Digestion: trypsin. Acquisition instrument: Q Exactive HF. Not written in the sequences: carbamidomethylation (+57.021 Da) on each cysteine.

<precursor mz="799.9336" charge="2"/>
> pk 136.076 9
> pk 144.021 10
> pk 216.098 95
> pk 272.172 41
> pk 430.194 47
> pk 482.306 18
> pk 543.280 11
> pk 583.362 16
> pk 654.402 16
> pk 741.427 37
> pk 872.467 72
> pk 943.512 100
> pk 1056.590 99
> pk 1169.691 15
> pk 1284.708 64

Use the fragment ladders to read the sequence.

A neutral mass of 1597.853 Da follows from the precursor at m/z 799.9336 with charge 2+.

y ladder from the C-terminus, baseline water + proton = 19.018:
y2 272.172: +253.154 = a gap that may be P + R (this step gives no order)
y4 482.306: +210.134 = a gap that may be L/I + P (this step gives no order)
y5 583.362: +101.056 = T
y6 654.402: +71.040 = A
y7 741.427: +87.025 = S
y8 872.467: +131.040 = M
y9 943.512: +71.045 = A
y10 1056.590: +113.078 = L/I
y11 1169.691: +113.101 = L/I
y12 1284.708: +115.017 = D
Remaining mass between the last y ion and MH+: 314.15 = a gap that may be Q + W (this step gives no order)

b ions: N-terminus first, starting mass one proton (1.007):
b2 216.098: +215.091 = a gap that may be N + T, or Q + S (this step gives no order)
b4 430.194: +214.096 = a gap that may be D + V (this step gives no order)
b5 543.280: +113.086 = L/I

From b 216.098, y 1284.708 and the neutral mass: 99.06 = V

These singly charged ions give only part of the sequence: [gap 215.091]VDLLAMSAT[gap 210.134][gap 253.154]. L is written for L/I.

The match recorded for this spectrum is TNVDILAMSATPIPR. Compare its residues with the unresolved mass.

TN accounts for the 215.091 gap (calc. 215.091).
PI accounts for the 210.134 gap (calc. 210.137).
PR accounts for the 253.154 gap (calc. 253.154).
Calculated mass 1597.850 Da; observed 1597.853 Da.

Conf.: firm, 99%
What each peak is: b2 216.10, y2 272.17, b4 430.19, y4 482.31, b5 543.28, y5 583.36, y6 654.40, y7 741.43, y8 872.47, y9 943.51, y10 1056.59, y11 1169.69, y12 1284.71